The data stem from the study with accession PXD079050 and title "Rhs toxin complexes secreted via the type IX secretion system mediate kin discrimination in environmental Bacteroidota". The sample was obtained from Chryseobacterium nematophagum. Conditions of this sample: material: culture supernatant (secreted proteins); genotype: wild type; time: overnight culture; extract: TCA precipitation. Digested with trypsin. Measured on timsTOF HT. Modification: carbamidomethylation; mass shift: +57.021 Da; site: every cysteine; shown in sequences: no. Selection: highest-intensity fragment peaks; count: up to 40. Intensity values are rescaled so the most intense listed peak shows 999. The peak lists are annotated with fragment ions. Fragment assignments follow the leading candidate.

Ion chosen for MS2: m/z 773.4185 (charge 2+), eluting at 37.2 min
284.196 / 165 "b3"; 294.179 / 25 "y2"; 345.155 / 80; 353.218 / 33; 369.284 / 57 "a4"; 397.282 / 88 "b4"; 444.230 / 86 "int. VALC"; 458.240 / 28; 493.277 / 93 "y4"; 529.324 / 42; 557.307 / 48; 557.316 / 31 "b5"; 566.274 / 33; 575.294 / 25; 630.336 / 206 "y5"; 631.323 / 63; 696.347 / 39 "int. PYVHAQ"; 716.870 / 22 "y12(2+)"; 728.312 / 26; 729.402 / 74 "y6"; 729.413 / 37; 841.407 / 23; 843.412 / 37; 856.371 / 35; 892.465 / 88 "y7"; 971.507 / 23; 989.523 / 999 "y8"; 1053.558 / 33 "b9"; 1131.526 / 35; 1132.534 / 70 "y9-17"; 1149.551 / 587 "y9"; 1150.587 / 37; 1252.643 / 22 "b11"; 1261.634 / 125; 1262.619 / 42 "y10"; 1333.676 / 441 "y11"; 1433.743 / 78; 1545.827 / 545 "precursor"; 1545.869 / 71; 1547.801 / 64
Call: IVALCPYVHAQFK
Confidence: 99%
Other contenders: none
PTMs: only the fixed ones
Formula: C73H112N18O17S
Calculated monoisotopic mass: 1544.8174 Da
Intensity explained: 80%
Bonds covered: 10 of 12
Neutral mass: 1544.822 Da
Order not fixed by the main ion series: A10-Q11, F12-K13